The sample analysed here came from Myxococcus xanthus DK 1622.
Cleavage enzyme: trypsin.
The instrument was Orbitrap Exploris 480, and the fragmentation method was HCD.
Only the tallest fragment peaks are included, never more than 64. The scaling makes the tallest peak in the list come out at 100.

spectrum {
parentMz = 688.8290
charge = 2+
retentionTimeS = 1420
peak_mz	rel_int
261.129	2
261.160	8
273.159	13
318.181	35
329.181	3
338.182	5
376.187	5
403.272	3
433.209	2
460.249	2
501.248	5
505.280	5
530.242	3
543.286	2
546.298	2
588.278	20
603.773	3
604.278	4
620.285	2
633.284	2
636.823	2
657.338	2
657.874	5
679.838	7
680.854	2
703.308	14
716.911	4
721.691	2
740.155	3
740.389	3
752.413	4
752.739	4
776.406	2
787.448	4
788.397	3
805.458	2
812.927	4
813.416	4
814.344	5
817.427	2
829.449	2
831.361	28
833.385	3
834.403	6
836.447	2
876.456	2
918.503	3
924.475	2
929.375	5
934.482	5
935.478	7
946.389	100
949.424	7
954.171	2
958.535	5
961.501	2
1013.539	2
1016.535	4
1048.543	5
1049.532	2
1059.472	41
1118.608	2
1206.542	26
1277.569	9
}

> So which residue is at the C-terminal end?
R, arginine.

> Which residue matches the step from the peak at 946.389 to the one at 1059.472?
Gap 113.083: leucine or isoleucine (L/I), residue mass 113.084.

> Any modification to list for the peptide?
No modifications to list.

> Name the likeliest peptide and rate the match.
VAFIDQDSYYR
Probability: 99%

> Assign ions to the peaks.
338.182 [y2]; 501.248 [y3]; 588.278 [y4]; 703.308 [y5]; 831.361 [y6]; 946.389 [y7]; 1059.472 [y8]; 530.242 [y8^2+]; 1206.542 [y9]; 603.773 [y9^2+]; 1277.569 [y10]; 318.181 [b3]; 546.298 [b5]; 814.344 [y6-NH3]; 929.375 [y7-NH3]; 261.160 [int. FI]; 376.187 [int. FID]; 604.278 [y9^2+ M+1]

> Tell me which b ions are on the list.
b3 and b5.